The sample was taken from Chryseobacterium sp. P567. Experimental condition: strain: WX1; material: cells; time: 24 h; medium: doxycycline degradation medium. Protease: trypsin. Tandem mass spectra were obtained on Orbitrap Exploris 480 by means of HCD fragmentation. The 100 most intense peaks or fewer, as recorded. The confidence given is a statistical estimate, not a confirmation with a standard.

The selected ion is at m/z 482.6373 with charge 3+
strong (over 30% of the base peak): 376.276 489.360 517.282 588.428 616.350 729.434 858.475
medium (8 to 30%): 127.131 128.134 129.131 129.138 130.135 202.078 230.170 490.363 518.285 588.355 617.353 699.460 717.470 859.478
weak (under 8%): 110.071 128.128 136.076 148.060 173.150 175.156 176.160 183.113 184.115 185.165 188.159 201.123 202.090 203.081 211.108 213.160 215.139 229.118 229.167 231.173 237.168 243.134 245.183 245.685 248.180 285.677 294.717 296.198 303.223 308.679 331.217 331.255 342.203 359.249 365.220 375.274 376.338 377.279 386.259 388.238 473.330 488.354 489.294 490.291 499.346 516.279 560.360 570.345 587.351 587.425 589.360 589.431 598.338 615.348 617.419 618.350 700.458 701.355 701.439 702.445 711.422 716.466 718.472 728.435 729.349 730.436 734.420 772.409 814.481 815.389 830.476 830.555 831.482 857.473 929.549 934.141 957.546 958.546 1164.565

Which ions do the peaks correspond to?
m/z 376.276: y1 +K(tmt)
m/z 489.360: y2 +I
m/z 245.183: y2 2+
m/z 588.428: y3 +V
m/z 294.717: y3 2+
m/z 717.470: y4 +E
m/z 830.555: y5 +I
m/z 331.217: b1 +(tmt)-T
m/z 388.238: b2 +G
m/z 517.282: b3 +E
m/z 616.350: b4 +V
m/z 729.434: b5 +I
m/z 858.475: b6 +E
m/z 957.546: b7 +V
m/z 359.249: y1-NH3
m/z 699.460: y4-H2O
m/z 598.338: b4-H2O
m/z 711.422: b5-H2O
m/z 303.223: a1
m/z 588.355: a4
m/z 701.439: a5
m/z 830.476: a6
m/z 929.549: a7
m/z 185.165: int VI-CO
m/z 201.123: int EV-CO
m/z 211.108: int EV-H2O
m/z 213.160: int VI
m/z 215.139: int IE-CO
m/z 229.118: int EV
m/z 243.134: int IE
m/z 342.203: int EVI
m/z 230.170: cleaved tag
m/z 127.131: reporter ion
m/z 128.128: reporter ion
m/z 128.134: reporter ion
m/z 129.131: reporter ion
m/z 129.138: reporter ion
m/z 130.135: reporter ion
m/z 231.173: cleaved tag isotope
m/z 245.685: y2 2+ isotope
m/z 377.279: y1 isotope
m/z 490.363: y2 isotope
m/z 518.285: b3 isotope
m/z 589.360: a4 isotope
m/z 589.431: y3 isotope
m/z 617.353: b4 isotope
m/z 700.458: y4-H2O isotope
m/z 702.445: a5 isotope
m/z 718.472: y4 isotope
m/z 730.436: b5 isotope
m/z 831.482: a6 isotope
m/z 859.478: b6 isotope
m/z 958.546: b7 isotope

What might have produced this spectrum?
(tmt)-TGEVIEVIK(tmt) (confidence 0.99)